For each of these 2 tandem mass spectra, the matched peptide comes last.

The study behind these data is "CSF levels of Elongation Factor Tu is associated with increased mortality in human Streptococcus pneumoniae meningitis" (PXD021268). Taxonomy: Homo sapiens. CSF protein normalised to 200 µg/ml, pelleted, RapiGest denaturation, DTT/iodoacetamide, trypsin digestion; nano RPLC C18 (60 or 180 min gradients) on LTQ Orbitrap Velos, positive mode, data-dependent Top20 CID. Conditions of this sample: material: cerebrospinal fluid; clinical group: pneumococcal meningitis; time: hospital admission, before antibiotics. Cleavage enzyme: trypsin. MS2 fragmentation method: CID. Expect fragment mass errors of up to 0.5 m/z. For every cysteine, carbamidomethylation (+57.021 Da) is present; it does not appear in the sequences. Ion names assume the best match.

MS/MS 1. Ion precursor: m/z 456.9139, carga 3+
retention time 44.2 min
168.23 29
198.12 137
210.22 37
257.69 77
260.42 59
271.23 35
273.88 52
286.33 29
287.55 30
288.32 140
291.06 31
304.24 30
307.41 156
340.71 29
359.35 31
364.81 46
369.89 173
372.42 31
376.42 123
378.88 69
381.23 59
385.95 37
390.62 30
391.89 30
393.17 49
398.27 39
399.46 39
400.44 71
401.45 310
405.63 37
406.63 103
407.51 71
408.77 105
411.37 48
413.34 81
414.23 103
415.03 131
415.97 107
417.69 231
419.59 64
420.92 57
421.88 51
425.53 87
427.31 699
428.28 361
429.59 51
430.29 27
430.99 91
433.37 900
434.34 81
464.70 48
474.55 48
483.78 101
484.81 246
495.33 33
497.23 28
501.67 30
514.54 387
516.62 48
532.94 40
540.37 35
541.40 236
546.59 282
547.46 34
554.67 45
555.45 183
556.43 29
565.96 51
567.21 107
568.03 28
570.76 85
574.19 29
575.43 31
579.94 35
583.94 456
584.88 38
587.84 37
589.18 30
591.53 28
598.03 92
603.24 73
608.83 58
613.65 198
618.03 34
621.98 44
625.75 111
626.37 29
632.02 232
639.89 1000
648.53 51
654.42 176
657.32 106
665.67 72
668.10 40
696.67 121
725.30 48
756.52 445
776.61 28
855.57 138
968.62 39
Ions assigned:
427.31 → b8++
756.52 → b7
514.54 → b5
401.45 → b4
484.81 → y8++
541.40 → b10++
613.65 → y5
369.89 → b7-H2O++
307.41 → y5++
288.32 → y2
855.57 → y7
598.03 → b11++
968.62 → y8
Best candidate: VTTVIQNPMPIR [good, 90%]
From protein: B-cell receptor CD22 (CD22, P20273) | Residues whose order the peaks leave open: V1-V4, Q6-N7, M9-P10

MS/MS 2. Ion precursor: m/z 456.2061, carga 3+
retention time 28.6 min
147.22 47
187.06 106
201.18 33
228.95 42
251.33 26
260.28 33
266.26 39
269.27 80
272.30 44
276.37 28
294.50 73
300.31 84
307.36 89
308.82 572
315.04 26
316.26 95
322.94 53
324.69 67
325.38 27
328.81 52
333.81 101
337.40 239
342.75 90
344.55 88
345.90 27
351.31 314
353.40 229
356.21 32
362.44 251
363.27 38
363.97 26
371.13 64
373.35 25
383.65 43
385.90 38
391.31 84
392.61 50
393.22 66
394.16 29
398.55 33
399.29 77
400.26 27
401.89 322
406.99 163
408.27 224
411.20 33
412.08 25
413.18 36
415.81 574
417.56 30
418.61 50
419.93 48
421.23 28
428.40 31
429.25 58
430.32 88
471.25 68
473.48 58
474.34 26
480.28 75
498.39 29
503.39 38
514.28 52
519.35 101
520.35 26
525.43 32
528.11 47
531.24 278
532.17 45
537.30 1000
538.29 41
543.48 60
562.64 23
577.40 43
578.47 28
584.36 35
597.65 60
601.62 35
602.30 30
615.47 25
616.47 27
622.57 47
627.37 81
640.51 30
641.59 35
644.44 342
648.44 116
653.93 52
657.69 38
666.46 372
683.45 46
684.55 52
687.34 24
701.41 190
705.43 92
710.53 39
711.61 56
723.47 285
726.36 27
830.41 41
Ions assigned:
537.30 → y4
666.46 → y5
351.31 → b5++
701.41 → b5
406.99 → b6-H2O++ or y6-NH3++
333.81 → y5++
519.35 → y4-H2O
391.31 → b3
147.22 → y1
830.41 → b6
Best candidate: KYVFYEQDM[Oxidation]K [good, 95%]
From protein: NLR family CARD domain-containing protein 3 (NLRC3, Q7RTR2) | Residues whose order the peaks leave open: K1-V3, F4-Y5, Q7-M9